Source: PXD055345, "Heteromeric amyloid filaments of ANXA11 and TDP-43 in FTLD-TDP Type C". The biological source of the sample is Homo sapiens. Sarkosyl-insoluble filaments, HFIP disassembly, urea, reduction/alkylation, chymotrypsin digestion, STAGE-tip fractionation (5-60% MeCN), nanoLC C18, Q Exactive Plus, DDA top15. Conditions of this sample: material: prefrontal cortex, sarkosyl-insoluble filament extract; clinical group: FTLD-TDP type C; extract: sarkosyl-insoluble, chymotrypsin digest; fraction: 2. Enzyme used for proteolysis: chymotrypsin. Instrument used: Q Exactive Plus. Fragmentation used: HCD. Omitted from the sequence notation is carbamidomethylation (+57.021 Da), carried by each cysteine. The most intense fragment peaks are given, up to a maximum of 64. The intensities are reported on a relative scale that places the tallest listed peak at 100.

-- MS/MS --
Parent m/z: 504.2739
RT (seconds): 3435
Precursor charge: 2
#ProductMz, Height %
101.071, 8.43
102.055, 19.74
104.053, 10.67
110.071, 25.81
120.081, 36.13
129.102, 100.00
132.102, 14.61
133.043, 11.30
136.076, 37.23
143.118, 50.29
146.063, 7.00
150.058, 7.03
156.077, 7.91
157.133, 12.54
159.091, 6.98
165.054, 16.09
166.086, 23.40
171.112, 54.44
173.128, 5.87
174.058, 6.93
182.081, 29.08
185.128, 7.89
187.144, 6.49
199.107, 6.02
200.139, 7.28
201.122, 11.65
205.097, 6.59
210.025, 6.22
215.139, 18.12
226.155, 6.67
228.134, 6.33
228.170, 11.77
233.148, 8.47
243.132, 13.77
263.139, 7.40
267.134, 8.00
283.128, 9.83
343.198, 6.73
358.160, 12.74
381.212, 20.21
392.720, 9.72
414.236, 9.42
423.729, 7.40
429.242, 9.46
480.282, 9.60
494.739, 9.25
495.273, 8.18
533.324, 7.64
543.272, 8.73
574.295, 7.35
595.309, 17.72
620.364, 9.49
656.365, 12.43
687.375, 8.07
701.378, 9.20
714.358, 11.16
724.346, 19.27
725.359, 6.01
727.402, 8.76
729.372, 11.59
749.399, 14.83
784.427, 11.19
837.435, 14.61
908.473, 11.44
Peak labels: 182.08 [y1], 381.21 [y3], 480.28 [y4], 595.31 [y5], 724.35 [y6], 837.44 [y7], 908.47 [y8], 171.11 [b2], 143.12 [a2], 495.27 [p-H2O 2+], 343.20 [int(DVK)], 358.16 [int(LED)], 414.24 [int(DVKA)], 102.06 [immonium E], 136.08 [immonium Y]
ID: VALEDVKAY
Estimated confidence: 0.99
Alternative assignments: none
Calculated monoisotopic mass: 1006.5335 Da
Bond coverage: 7 of 8
Neutral mass: 1006.533 Da
Residues whose order the peaks leave open: K7-A8